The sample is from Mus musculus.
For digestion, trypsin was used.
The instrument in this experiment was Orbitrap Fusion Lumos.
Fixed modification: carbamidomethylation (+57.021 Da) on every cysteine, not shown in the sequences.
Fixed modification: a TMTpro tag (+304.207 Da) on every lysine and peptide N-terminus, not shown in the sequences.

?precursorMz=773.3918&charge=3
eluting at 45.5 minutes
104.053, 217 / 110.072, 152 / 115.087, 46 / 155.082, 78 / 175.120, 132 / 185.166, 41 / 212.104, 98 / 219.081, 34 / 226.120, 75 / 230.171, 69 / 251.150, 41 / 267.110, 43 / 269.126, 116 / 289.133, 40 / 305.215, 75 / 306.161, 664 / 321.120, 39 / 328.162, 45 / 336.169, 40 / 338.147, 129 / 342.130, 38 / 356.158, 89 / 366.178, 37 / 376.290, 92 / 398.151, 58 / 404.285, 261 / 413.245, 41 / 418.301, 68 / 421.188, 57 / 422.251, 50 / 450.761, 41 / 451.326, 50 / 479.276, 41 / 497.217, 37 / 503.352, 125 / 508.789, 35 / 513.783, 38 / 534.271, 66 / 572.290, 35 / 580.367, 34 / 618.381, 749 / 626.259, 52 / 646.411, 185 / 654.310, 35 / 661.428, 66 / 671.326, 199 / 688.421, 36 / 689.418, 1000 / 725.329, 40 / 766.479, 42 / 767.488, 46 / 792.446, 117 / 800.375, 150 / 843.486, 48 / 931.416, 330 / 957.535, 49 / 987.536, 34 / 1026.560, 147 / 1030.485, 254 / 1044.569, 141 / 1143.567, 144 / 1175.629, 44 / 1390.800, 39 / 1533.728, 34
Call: VVDAPGGGSMLVMEHLDMR
P(correct): 90%
PTMs: only the fixed ones
Formula: C92[13C]7H165N25[15N]2O30S3
Mass error: -0.8 ppm
Cleavages seen: 16 of 18
Precursor neutral mass: 2317.154 Da
Residues whose order the peaks leave open: P5-G6
Peak labels: 104.053 [imm(M)], 110.072 [imm(H)], 155.082 [int PG], 175.120 [y1], 212.104 [int PGG], 219.081 [int SM], 226.120 [int APG], 251.150 [int HL], 267.110 [int EH], 269.126 [int PGGG], 289.133 [y2-NH3], 305.215 [tag ion], 306.161 [y2], 336.169 [y5++], 356.158 [int PGGGS], 366.178 [int HLD], 376.290 [a1], 398.151 [int MEH], 404.285 [b1], 421.188 [y3], 497.217 [int VMEH], 503.352 [b2], 534.271 [y4], 572.290 [y9++], 618.381 [b3], 654.310 [y5-NH3], 671.326 [y5], 689.418 [b4], 800.375 [y6], 843.486 [b6], 931.416 [y7], 957.535 [b8], 1026.560 [b9-H2O], 1030.485 [y8], 1044.569 [b9], 1143.567 [y9]